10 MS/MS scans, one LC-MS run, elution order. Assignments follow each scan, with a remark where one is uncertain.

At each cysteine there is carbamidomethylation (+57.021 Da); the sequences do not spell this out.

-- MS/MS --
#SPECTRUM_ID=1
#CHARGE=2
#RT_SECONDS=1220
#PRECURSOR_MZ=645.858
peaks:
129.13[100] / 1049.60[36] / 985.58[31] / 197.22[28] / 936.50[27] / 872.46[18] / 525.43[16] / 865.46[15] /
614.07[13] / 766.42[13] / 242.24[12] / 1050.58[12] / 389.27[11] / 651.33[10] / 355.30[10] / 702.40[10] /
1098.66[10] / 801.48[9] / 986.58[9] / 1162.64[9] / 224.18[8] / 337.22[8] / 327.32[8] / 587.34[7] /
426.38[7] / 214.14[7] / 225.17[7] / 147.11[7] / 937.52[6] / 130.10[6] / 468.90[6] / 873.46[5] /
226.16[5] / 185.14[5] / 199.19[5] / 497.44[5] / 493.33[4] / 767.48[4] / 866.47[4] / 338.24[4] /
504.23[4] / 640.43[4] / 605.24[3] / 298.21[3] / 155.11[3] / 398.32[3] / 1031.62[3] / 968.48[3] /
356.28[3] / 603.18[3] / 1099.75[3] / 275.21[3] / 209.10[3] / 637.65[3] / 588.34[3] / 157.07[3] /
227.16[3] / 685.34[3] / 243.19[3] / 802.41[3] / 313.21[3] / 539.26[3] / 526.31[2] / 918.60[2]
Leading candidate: KIIAVDM(ox)DNKK
Conf.: 0.99
Modified residues: oxidation on M7
Theoretical neutral mass: 1289.7013 Da
Measured neutral mass: 1289.701 Da
Fragment annotation:
147.11,y1
275.21,y2
389.27,y3
504.23,y4
651.33,y5
766.42,y6
865.46,y7
936.50,y8
468.90,y8 2+
1049.60,y9
1162.64,y10
242.24,b2
355.30,b3
426.38,b4
525.43,b5
640.43,b6
129.13,y1-H2O
1031.62,y9-H2O
224.18,b2-H2O
337.22,b3-H2O
214.14,a2
327.32,a3
398.32,a4
497.44,a5
356.28,b3 M+1
526.31,b5 M+1
767.48,y6 M+1
866.47,y7 M+1
937.52,y8 M+1
1050.58,y9 M+1

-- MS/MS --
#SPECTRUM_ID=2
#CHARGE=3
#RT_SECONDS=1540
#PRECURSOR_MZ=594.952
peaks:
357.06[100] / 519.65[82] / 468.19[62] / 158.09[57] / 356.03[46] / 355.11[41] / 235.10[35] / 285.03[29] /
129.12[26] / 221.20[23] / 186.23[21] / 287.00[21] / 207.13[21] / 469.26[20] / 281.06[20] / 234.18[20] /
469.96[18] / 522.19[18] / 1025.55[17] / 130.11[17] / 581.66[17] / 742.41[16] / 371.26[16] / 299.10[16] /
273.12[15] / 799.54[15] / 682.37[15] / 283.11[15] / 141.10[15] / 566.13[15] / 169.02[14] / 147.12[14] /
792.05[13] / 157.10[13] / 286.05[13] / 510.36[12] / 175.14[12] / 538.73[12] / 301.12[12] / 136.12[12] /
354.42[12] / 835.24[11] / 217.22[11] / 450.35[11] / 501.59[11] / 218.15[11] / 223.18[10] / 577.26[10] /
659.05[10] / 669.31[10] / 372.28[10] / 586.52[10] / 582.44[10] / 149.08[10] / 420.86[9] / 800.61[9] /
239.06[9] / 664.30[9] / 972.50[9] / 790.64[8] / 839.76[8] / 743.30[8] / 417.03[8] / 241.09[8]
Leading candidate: NANSAYHDEVTLPHSK
Conf.: 0.99
Modified residues: none
Theoretical neutral mass: 1781.8333 Da
Measured neutral mass: 1781.834 Da
Fragment annotation:
147.12,y1
234.18,y2
371.26,y3
468.19,y4
235.10,y4 2+
682.37,y6
1025.55,y9
742.41,y13 2+
799.54,y14 2+
835.24,y15 2+
501.59,b9 2+
129.12,y1-H2O
450.35,y4-H2O
169.02,b2-NH3
283.11,b3-NH3
158.09,a2
186.23,b2 or y3 2+
136.12,imm(Y)
469.26,y4 M+1

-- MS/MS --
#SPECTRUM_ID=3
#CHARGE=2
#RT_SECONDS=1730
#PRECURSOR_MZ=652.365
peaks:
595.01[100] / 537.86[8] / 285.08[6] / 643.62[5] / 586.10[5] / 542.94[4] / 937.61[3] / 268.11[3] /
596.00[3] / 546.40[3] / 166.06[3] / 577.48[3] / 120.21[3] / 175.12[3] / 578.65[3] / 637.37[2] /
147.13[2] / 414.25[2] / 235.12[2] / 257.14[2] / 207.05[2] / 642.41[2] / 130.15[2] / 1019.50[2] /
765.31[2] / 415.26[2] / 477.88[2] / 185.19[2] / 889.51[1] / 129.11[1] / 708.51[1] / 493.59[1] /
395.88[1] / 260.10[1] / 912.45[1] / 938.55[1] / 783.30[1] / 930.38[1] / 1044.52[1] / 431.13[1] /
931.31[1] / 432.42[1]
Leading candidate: DPHGVRPLSLGR
Conf.: 0.99
Modified residues: none
Theoretical neutral mass: 1302.7157 Da
Measured neutral mass: 1302.715 Da
Fragment annotation:
175.12,y1
546.40,y10 2+
595.01,y11 2+
414.25,y4-H2O
937.61,y9-NH3
938.55,y9-NH3 M+1

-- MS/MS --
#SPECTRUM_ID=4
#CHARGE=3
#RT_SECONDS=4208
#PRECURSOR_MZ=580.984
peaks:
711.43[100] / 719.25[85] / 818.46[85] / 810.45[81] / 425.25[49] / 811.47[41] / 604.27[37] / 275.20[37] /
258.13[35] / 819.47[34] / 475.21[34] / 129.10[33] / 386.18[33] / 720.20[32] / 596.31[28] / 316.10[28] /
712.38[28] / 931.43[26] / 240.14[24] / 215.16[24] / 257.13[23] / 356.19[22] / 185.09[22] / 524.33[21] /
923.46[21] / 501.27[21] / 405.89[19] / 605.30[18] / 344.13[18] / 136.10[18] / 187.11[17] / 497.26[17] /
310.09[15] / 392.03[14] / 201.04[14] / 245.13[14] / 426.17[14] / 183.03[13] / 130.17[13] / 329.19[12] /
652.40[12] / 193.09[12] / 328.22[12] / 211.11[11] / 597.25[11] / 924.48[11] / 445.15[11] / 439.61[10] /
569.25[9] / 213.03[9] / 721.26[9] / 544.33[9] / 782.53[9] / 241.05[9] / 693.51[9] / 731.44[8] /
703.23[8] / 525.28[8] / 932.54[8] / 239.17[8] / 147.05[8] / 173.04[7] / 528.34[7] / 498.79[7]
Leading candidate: TGKPLVDVIVDEAEQK
Conf.: 0.99
Modified residues: none
Theoretical neutral mass: 1739.9305 Da
Measured neutral mass: 1739.930 Da
Fragment annotation:
147.05,y1
275.20,y2
475.21,y4
604.27,y5
719.25,y6
818.46,y7
931.43,y8
528.34,y14 3+
497.26,b5
596.31,b6
711.43,b7
810.45,b8
405.89,b8 2+
923.46,b9
569.25,b11 2+
129.10,y1-H2O
257.13,y2-H2O
258.13,y2-NH3
386.18,y3-H2O
356.19,b7 2+ or a4
597.25,b6 M+1
605.30,y5 M+1
712.38,b7 M+1
720.20,y6 M+1
811.47,b8 M+1
819.47,y7 M+1
924.48,b9 M+1
932.54,y8 M+1

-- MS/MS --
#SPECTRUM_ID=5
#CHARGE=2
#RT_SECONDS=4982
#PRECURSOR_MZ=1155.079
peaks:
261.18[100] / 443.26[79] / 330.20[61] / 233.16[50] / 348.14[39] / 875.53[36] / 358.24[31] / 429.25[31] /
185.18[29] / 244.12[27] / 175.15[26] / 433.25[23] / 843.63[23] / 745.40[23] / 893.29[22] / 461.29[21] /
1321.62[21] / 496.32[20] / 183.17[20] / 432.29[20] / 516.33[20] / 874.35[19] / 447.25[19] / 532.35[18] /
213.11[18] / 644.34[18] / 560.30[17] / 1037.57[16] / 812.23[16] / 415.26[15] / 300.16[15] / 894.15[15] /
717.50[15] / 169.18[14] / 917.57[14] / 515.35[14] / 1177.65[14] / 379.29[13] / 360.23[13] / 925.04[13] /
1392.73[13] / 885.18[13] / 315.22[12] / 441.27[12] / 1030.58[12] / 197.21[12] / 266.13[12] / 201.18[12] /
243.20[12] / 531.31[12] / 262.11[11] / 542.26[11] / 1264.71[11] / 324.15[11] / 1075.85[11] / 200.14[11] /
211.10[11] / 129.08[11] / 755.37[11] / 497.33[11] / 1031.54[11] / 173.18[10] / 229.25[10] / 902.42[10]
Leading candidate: M(ox)LSIVPLM(ox)AGGGLYETGAGGSAPK
Conf.: 0.99
Modified residues: oxidation on M1 and oxidation on M8
Theoretical neutral mass: 2308.1443 Da
Measured neutral mass: 2308.143 Da
Fragment annotation:
244.12,y2
315.22,y3
516.33,y6
644.34,y8
745.40,y9
874.35,y10
1037.57,y11
1264.71,y14
1321.62,y15
1392.73,y16
875.53,y19 2+
925.04,y20 2+
261.18,b2
348.14,b3
461.29,b4
560.30,b5
917.57,b8
129.08,y1-H2O
441.27,y5-H2O
243.20,b2-H2O
330.20,b3-H2O
443.26,b4-H2O
542.26,b5-H2O
233.16,a2
433.25,a4
532.35,a5

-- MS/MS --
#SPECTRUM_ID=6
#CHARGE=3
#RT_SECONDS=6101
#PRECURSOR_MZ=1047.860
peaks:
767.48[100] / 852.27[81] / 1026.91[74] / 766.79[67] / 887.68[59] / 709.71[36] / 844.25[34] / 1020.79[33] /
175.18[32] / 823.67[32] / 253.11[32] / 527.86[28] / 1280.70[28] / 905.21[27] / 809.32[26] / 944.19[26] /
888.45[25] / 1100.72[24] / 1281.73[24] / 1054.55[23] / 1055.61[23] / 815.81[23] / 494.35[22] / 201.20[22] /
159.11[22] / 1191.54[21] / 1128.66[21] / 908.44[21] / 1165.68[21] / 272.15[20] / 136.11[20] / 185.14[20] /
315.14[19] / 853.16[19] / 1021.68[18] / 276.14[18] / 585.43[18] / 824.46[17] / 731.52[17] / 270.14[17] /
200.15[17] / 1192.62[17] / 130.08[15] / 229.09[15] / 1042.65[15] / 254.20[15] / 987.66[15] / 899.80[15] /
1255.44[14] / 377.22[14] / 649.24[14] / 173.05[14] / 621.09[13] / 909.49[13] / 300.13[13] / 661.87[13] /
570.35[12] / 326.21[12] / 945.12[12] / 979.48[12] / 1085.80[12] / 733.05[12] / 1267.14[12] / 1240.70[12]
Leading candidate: IRPSTIAAEDLLHDIGAISM(ox)IGSDAQAM(ox)GR
Conf.: 0.90
Modified residues: oxidation on M20 and oxidation on M28
Theoretical neutral mass: 3140.5594 Da
Measured neutral mass: 3140.558 Da
Fragment annotation:
175.18,y1
649.24,y6
908.44,y9
1255.44,y12
270.14,b2
1054.55,b10
527.86,b10 2+
1280.70,b12
709.71,b13 2+
766.79,b14 2+
823.67,b15 2+
852.27,b16 2+
887.68,b17 2+
944.19,b18 2+
987.66,b19 2+
253.11,b2-NH3
909.49,y9 M+1
1281.73,b12 M+1

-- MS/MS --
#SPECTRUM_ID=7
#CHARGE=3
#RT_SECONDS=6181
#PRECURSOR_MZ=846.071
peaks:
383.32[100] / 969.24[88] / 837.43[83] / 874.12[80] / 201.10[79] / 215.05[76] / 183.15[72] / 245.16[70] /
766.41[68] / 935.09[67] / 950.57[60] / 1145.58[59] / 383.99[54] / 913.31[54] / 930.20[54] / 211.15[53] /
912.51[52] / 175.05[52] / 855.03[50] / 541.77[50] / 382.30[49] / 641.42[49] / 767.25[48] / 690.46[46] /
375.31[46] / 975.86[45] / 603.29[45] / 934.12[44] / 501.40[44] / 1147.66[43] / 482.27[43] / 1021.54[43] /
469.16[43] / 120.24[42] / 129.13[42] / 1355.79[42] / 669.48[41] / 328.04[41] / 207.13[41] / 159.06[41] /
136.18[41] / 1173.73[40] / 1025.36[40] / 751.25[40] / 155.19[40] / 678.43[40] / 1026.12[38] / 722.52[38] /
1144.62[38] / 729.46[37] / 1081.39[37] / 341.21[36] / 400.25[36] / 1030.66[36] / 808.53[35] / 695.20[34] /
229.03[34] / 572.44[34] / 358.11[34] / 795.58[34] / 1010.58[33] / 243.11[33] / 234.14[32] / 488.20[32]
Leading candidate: AYPLGATYDGSGTNFALFSEVAER
Conf.: 0.90
Modified residues: none
Theoretical neutral mass: 2535.1918 Da
Measured neutral mass: 2535.191 Da
Fragment annotation:
175.05,y1
375.31,y3
603.29,y5
690.46,y6
950.57,y8
1021.54,y9
207.13,a2
837.43,y7 or b8
120.24,imm(F)
136.18,imm(Y)

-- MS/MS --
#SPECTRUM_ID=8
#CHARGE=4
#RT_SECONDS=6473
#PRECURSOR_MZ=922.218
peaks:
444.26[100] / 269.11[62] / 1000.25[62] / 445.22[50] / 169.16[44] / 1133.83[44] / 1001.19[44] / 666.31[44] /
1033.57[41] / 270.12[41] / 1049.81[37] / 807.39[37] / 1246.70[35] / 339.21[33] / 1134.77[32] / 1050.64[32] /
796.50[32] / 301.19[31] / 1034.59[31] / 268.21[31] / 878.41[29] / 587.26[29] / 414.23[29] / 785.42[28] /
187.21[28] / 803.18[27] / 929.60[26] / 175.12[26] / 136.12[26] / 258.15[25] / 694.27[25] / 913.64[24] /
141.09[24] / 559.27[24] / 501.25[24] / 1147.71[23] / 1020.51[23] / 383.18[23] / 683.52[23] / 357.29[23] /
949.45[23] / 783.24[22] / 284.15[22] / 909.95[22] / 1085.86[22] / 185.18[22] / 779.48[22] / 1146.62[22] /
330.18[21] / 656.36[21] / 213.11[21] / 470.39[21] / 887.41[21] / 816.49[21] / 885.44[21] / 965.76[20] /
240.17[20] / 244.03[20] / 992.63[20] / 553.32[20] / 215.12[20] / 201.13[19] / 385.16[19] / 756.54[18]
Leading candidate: VGLINWLIQDPGNPAVAAEQEFVSHLAEQDPAEK
Conf.: 0.90
Modified residues: none
Theoretical neutral mass: 3684.8424 Da
Measured neutral mass: 3684.843 Da
Fragment annotation:
444.26,y4
559.27,y5
816.49,y7
887.41,y8
1049.81,y19 2+
1133.83,y21 2+
383.18,b4
683.52,b6
796.50,b7
258.15,y2-H2O
330.18,y3-NH3
779.48,b7-NH3
1020.51,b9-NH3
1000.25,y18 2+ or y9

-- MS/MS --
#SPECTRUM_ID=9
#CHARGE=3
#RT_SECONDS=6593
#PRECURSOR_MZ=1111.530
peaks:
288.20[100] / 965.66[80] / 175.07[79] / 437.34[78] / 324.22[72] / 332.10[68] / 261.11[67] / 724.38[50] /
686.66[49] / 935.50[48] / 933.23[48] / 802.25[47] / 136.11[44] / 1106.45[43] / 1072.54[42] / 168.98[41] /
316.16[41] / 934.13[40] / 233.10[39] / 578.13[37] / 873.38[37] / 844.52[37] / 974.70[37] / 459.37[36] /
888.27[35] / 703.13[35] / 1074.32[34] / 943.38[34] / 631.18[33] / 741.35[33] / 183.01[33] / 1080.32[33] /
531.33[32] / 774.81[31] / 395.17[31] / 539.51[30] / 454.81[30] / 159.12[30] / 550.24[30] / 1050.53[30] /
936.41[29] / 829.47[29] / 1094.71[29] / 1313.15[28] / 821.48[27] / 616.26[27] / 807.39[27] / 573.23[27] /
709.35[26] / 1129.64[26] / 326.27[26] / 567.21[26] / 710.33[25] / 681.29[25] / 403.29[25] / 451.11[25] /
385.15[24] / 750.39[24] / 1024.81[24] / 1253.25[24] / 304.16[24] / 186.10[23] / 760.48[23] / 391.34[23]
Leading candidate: YPAFFDMAYNALPDDGVM(ox)LLHNITGFDLR
Conf.: 0.75
Close rivals: YPAFFDM(ox)AYNALPDDGVMLLHNITGFDLR (confidence 0.20)
The site of the modification is ambiguous.
Measured neutral mass: 3331.568 Da
Fragment annotation (top candidate):
175.07,y1
288.20,y2
403.29,y3
550.24,y4
821.48,y7
935.50,y8
1072.54,y9
573.23,y15 3+
681.29,y18 3+
1024.81,y27 3+
261.11,b2
332.10,b3
741.35,b6
943.38,b8
1106.45,b9
1074.32,b19 2+
1313.15,b23 2+
385.15,y3-H2O
233.10,a2
304.16,a3 or y5 2+
136.11,imm(Y)
936.41,y8 M+1

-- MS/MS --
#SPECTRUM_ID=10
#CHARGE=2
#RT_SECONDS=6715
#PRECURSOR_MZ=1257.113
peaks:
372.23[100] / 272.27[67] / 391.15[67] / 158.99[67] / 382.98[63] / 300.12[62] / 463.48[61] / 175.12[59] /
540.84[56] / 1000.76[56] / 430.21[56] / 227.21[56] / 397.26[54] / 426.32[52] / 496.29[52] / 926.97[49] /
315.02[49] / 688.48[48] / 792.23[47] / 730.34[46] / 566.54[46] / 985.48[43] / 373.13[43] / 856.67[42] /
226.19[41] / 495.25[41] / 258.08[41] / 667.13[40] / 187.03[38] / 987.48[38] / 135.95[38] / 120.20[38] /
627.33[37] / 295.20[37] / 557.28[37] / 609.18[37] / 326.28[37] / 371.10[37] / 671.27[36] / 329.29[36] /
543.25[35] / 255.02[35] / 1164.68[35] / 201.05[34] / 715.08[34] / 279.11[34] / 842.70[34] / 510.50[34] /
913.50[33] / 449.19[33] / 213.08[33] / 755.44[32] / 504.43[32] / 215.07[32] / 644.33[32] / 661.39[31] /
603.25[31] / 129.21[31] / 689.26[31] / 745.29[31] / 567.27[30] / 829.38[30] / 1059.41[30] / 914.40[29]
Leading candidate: WIDSYGGEEFAATVAEVLALTDR
Conf.: 0.90
Modified residues: none
Theoretical neutral mass: 2512.2122 Da
Measured neutral mass: 2512.211 Da
Fragment annotation:
175.12,y1
391.15,y3
504.43,y4
688.48,y6
987.48,y9
300.12,b2
272.27,a2
120.20,imm(F)
135.95,imm(Y)

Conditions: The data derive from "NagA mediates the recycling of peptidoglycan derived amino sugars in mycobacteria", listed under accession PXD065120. The sample comes from Mycolicibacterium smegmatis. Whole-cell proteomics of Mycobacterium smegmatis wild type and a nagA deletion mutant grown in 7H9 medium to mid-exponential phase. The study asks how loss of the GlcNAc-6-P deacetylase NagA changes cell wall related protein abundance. Cells grown in 7H9 to OD600 0.8, lysed by lysozyme, bead-beating and sonication; proteins run briefly on SDS-PAGE, in-gel trypsin digestion; nanoLC on Orbitrap Fusion, HCD, label-free. Proteins were cut into peptides with trypsin. Mass spectrometer: Orbitrap Fusion. Fragment tolerance: 0.5 m/z.